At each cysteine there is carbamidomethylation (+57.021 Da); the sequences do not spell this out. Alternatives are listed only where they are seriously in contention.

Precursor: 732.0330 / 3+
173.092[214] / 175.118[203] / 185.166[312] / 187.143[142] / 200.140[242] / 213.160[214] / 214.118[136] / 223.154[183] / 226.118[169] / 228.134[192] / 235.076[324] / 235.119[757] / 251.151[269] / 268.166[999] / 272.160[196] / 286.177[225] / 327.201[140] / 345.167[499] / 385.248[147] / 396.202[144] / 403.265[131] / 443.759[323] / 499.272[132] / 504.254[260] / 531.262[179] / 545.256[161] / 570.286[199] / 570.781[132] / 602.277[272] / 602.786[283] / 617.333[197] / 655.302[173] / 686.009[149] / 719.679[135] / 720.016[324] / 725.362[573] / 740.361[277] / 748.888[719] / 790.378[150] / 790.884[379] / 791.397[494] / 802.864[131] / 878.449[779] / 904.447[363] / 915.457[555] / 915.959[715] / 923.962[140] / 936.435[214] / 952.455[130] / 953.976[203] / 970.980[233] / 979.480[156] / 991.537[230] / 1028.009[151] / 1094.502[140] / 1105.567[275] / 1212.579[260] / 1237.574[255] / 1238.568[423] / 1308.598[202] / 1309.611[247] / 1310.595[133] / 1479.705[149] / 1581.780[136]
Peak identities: 175.118 is y1 +R, 504.254 is y4 +SNQ, 617.333 is y5 +I, 878.449 is y7 +FN, 991.537 is y8 +I, 1105.567 is y9 +N, 791.397 is y13 2+, 923.962 is y16 2+ +GAH, 235.076 is b2 +SM(ox), 952.455 is b9, 545.256 is b10 2+ +H, 602.277 is b11 2+ +N, 915.457 is y16-NH3 2+, 915.959 is y16-NH3 2+ isotope
Proposed sequence: SM(ox)LGAHPELHNIFNISNQR
Assignment confidence: 99%
PTMs: oxidation on M2
Formula: C94H148N30O29S
Monoisotopic mass: 2193.0749 Da
Precursor error: +1.0 ppm
Intensity explained: 27%
Backbone bonds with an ion: 10 of 18

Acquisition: The sample under study is from Verticillium dahliae JR2. Sample details: strain: JR2; material: mycelium; medium: simulated xylem medium (liquid); time: 2 days. Enzymatic digestion was performed using trypsin. Recorded with HCD fragmentation (instrument: Q Exactive HF).